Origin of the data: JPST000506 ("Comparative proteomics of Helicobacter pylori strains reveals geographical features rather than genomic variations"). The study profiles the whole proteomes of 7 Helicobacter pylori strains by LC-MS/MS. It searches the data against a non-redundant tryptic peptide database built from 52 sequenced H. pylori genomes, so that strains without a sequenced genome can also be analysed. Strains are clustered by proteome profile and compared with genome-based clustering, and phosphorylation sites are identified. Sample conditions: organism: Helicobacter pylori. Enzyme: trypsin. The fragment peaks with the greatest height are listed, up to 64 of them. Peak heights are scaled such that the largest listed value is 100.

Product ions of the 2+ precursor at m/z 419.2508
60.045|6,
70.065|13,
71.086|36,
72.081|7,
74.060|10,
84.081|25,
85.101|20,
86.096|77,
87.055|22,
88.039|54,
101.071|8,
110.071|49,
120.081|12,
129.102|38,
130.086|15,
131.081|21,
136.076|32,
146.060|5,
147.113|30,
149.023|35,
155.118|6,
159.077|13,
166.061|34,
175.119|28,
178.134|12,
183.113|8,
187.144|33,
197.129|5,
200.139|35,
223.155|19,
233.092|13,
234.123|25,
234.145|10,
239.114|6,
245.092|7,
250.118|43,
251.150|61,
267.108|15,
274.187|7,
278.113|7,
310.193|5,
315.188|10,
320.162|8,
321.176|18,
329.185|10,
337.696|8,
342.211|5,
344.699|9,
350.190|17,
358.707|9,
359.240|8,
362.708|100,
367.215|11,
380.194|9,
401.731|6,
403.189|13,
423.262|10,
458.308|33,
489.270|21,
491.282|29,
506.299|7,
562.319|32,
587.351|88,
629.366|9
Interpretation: LHEVLAR - almost certain
Backbone bonds with an ion: 5 of 6
Order taken from the database: L5-A6
Labelled peaks:
| m/z | ion |
|---|---|
| 72.081 | imm(V) |
| 86.096 | imm(L/I) |
| 110.071 | imm(H) |
| 175.119 | y1 |
| 223.155 | a2 |
| 251.150 | b2 |
| 342.211 | y3-NH3 |
| 359.240 | y3 |
| 362.708 | y6(2+) |
| 380.194 | b3 |
| 458.308 | y4 |
| 587.351 | y5 |